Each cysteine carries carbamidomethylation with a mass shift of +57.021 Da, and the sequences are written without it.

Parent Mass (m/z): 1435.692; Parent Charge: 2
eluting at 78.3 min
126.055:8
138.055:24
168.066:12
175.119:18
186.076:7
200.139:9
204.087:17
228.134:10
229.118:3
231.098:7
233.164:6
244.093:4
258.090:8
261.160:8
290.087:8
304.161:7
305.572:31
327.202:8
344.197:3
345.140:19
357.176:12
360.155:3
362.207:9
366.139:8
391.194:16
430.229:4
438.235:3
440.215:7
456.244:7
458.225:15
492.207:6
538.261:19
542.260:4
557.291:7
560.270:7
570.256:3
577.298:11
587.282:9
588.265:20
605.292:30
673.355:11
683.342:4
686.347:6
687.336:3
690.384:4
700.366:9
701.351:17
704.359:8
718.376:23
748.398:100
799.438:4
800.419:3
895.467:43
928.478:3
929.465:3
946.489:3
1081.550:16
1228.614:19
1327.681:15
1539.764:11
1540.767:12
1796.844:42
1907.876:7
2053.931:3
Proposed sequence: IFTENIVEQPCPDVFWFPIFSER 99%
Explained intensity: 76%
Bonds covered: 17 of 22
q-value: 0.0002
Identified fragments: 175.119 = y1+, 200.139 = NI-CO internal, 228.134 = NI internal, 229.118 = VE internal, 231.098 = TE internal, 233.164 = a2+, 244.093 = EN internal, 258.090 = PC internal, 261.160 = b2+, 304.161 = y2+, 327.202 = NIV internal, 344.197 = b3-H2O+, 345.140 = TEN internal, 357.176 = ENI internal, 362.207 = b3+, 391.194 = y3+, 456.244 = ENIV internal, 458.225 = TENI internal, 492.207 = FTEN internal, 538.261 = y4+, 577.298 = a5+, 587.282 = b5-H2O+, 588.265 = b5-NH3+, 605.292 = b5+, 690.384 = a6+, 700.366 = b6-H2O+, 701.351 = b6-NH3+, 718.376 = b6+, 748.398 = y6+, 799.438 = b7-H2O+, 800.419 = b7-NH3+, 895.467 = y7+, 928.478 = b8-H2O+, 929.465 = b8-NH3+, 946.489 = b8+, 1081.550 = y8+, 1228.614 = y9+, 1327.681 = y10+, 1539.764 = y12+, 1540.767 = y12+ 13C, 1796.844 = y14+, 1907.876 = y15-NH3+, 2053.931 = y16+

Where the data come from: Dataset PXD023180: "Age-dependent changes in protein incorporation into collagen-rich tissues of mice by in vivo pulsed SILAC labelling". The biological material was derived from Mus musculus. The sample: treatment: pulsed SILAC heavy lysine diet. Peptides were produced with trypsin as the protease. For these spectra the fragmentation method was HCD.